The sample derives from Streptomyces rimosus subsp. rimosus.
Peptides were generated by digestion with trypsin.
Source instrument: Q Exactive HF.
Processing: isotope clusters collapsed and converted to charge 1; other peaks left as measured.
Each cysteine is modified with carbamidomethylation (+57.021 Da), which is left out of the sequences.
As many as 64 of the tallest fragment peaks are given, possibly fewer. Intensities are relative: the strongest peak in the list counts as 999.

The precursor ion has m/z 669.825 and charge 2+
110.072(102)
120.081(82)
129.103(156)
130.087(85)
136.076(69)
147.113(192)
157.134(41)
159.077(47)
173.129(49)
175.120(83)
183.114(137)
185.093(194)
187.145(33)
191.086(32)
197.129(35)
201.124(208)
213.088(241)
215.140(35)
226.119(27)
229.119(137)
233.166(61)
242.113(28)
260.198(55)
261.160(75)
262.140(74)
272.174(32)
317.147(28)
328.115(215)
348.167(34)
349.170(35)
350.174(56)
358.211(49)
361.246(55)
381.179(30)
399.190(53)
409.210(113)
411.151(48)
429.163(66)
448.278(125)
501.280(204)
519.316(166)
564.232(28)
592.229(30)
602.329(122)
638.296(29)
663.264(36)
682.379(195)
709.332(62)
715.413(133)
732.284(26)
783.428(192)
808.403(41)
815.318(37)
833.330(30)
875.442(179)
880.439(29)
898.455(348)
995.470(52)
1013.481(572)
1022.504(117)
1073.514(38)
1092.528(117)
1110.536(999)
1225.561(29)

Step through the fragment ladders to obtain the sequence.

The precursor, m/z 669.825 with charge state 2+, has neutral mass 1337.635 Da.

y-ion series, C-terminus onward, starting at 19.018 (water plus a proton):
y1 147.113: +128.095 = K
y2 260.198: +113.085 = L/I
y3 361.246: +101.048 = T
y4 448.278: +87.032 = S
y5 519.316: +71.038 = A
y6 682.379: +163.063 = Y
y7 783.428: +101.049 = T
y8 898.455: +115.027 = D
y9 1013.481: +115.026 = D
y10 1110.536: +97.055 = P
y11 1225.561: +115.025 = D
Gap between the last y ion and the whole peptide (MH+): 113.08 = L/I

Assigned peptide LDPDDTYASTLK, theoretical mass 1337.635 Da. The ladders do not distinguish L from I.

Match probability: 99%
Annotation:
147.113 → y1
260.198 → y2
361.246 → y3
448.278 → y4
519.316 → y5
682.379 → y6
783.428 → y7
898.455 → y8
1013.481 → y9
1110.536 → y10
1225.561 → y11
229.119 → b2
129.103 → y1-H2O
130.087 → y1-NH3
880.439 → y8-H2O
995.470 → y9-H2O
1092.528 → y10-H2O
201.124 → a2
159.077 → int(AS)
185.093 → int(DP-CO)
187.145 → int(TL-CO)
197.129 → int(TL-H2O)
213.088 → int(DP)
215.140 → int(TL)
328.115 → int(DPD)
429.163 → int(PDDT)
592.229 → int(PDDTY)
663.264 → int(PDDTYA)
136.076 → Imm-Y